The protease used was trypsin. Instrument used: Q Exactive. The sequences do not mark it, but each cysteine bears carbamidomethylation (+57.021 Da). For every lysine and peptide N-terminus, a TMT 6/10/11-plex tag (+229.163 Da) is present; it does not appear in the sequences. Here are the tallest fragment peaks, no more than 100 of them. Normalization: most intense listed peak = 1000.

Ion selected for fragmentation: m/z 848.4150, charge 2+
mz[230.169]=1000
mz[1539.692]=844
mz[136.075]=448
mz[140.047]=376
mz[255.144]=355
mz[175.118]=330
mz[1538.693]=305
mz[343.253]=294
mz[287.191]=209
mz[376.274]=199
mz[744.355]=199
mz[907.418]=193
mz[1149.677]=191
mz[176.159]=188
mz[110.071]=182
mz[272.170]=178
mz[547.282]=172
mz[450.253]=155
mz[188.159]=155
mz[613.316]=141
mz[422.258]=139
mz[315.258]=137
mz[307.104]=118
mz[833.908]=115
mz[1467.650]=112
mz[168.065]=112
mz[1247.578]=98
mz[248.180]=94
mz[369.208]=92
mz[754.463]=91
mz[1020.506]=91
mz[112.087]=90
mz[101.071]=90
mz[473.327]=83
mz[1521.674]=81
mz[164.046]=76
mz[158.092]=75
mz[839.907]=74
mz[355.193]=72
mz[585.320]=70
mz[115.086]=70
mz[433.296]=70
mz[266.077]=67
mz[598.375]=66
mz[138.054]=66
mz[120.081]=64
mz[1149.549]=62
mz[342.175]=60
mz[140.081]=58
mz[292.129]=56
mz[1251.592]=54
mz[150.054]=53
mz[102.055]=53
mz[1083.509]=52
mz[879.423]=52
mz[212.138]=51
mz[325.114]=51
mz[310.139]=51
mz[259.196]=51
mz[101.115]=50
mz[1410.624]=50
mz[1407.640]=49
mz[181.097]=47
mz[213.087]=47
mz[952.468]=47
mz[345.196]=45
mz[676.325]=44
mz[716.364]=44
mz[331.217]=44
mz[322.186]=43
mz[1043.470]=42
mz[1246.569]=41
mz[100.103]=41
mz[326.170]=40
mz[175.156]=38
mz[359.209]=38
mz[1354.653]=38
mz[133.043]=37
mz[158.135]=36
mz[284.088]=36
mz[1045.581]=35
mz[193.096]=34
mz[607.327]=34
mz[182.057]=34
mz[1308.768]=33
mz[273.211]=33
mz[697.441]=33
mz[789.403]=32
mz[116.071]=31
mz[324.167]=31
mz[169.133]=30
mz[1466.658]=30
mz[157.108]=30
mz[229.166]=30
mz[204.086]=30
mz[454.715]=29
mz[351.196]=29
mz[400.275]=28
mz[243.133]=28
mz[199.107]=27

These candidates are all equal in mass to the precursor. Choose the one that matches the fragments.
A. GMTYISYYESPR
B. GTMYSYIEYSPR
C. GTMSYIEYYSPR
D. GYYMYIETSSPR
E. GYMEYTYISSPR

Best fit: D

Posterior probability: 99%
What each peak is: 175.118 is y1, 272.170 is y2, 547.282 is y5, 676.325 is y6, 789.403 is y7, 952.468 is y8, 1083.509 is y9, 1246.569 is y10, 287.191 is b1, 450.253 is b2, 613.316 is b3, 744.355 is b4, 907.418 is b5, 1020.506 is b6, 1149.549 is b7, 157.108 is y1-H2O, 158.092 is y1-NH3, 255.144 is y2-NH3, 342.175 is y3-NH3, 259.196 is a1, 422.258 is a2, 585.320 is a3, 716.364 is a4, 879.423 is a5, 839.907 is p-NH3++, 102.055 is immonium E, 112.087 is immonium R-NH3, 136.075 is immonium Y, 230.169 is cleaved tag